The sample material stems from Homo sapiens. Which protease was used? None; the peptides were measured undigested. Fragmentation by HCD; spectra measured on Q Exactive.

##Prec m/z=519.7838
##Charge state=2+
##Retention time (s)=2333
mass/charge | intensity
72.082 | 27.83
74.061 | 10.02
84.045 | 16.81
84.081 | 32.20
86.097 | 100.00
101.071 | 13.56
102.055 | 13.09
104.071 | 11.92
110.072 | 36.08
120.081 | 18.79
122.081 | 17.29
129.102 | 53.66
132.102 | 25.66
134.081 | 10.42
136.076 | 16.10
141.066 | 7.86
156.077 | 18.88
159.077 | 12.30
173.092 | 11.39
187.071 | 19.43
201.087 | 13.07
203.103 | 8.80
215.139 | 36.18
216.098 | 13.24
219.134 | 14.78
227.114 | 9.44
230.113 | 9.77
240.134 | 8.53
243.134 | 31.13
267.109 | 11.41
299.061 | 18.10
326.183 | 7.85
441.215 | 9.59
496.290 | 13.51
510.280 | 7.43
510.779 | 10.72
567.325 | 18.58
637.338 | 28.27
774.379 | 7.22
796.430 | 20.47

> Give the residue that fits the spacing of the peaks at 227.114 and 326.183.
The step is 99.069; valine (V) has residue mass 99.068 and matches it.

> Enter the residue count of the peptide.
10 residues in total.

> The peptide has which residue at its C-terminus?
H = histidine.

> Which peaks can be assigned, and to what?
156.08 is y1 +H; 227.11 is y2 +A; 326.18 is y3 +V; 496.29 is y5 +GI; 567.33 is y6 +A; 796.43 is y8 +TQ; 243.13 is b2 +IE; 215.14 is a2; 510.78 is p-H2O++; 230.11 is TQ internal; 72.08 is imm V; 74.06 is imm T; 84.05 is imm E-H2O; 86.10 is imm L/I; 101.07 is imm Q; 102.06 is imm E; 110.07 is imm H

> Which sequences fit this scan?
IETQAGIVAH
Estimated confidence: 99%